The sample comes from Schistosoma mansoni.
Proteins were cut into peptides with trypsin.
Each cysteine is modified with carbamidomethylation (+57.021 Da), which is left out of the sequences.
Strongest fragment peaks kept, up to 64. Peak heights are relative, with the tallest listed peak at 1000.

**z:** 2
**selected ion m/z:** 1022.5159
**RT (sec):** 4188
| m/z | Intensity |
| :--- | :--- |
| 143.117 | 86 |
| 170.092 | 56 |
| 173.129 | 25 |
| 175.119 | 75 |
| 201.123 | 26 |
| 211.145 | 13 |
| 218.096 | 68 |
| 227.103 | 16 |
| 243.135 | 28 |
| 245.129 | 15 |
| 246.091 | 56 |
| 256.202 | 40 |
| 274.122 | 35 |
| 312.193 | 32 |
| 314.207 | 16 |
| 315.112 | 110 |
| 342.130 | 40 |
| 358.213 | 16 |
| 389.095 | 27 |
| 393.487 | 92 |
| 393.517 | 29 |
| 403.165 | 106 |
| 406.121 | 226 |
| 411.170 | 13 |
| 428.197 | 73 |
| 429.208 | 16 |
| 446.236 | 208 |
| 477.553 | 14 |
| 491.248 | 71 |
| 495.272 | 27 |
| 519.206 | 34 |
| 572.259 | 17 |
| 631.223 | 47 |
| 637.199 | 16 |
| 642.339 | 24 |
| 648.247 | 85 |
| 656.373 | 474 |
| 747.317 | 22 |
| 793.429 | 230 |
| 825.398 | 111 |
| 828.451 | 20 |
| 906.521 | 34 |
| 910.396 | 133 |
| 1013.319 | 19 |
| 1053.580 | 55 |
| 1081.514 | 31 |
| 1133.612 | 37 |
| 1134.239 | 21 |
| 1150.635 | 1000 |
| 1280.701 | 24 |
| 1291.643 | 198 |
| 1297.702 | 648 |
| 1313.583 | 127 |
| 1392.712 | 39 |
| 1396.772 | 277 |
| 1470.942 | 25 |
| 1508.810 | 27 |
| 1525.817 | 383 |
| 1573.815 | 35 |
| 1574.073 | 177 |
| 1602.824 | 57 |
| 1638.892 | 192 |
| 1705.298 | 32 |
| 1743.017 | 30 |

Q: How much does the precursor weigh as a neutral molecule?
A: A neutral mass of 2043.017 Da follows from (m/z − 1.00728) × 2.

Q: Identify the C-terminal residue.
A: R = arginine.

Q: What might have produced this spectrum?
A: NMCIEVFPFLHPIPSSR
ID confidence: 99%
Next best: none close

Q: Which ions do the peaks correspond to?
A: 1150.635 y10 | 1297.702 y11 | 656.373 y6 | 1525.817 y13 | 1396.772 y12 | 793.429 y7 | 406.121 b3 | 446.236 y4 | 1638.892 y14 | 403.165 int. CIE | 648.247 b5 | 175.119 y1 | 218.096 a2 | 246.091 b2 | 1053.580 y9 | 631.223 b5-NH3 | 1133.612 y10-NH3 | 274.122 int. CI | 906.521 y8 | 519.206 b4 | 243.135 int. IE | 389.095 b3-NH3 | 495.272 int. PFLH | 747.317 b6 | 358.213 int. PFL | 429.208 y4-NH3 | 245.129 int. FP | 211.145 int. PI

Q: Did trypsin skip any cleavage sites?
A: The peptide contains none.

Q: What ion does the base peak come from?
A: The annotation at m/z 1150.635 is y10, which stands for the last 10 residues (PFLHPIPSSR), charge 1+.

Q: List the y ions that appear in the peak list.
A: y1, y4, y6, y7, y8, y9, y10, y11, y12, y13 and y14.